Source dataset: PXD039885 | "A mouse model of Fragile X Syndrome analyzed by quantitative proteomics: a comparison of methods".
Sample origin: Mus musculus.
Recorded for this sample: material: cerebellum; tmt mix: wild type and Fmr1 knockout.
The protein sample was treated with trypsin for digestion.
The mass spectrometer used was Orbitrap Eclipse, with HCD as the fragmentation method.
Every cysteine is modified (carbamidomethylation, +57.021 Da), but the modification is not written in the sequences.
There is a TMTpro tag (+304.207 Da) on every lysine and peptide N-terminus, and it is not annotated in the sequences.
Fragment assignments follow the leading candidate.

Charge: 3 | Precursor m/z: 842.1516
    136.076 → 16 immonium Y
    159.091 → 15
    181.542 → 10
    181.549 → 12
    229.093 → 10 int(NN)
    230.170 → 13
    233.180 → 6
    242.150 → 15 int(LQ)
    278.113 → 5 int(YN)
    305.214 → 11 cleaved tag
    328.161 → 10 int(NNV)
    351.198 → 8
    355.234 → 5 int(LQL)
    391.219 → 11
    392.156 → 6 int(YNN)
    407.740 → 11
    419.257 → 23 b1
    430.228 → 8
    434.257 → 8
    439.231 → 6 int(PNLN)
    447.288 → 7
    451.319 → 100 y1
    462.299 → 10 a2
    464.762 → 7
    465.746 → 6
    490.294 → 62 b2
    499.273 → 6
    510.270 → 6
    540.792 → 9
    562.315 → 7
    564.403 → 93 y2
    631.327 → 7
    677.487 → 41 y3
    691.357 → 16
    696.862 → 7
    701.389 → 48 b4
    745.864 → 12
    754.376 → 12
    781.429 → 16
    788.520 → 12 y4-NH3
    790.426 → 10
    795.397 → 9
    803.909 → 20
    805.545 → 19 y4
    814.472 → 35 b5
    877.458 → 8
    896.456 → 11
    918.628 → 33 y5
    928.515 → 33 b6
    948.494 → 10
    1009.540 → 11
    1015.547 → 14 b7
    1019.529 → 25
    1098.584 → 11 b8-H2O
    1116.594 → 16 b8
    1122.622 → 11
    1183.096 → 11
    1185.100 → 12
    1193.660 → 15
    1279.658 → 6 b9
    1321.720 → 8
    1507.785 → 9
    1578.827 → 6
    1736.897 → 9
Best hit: NAPNLNSTYNNVLQLIK (firm)
Modified residues: only the fixed ones
Calculated mass: 2523.4306 Da
Precursor error: +0.9 ppm
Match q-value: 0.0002
From protein: Intermembrane lipid transfer protein VPS13A (Vps13a, Q5H8C4)
Protein's organism: Mus musculus
Precursor neutral mass: 2523.433 Da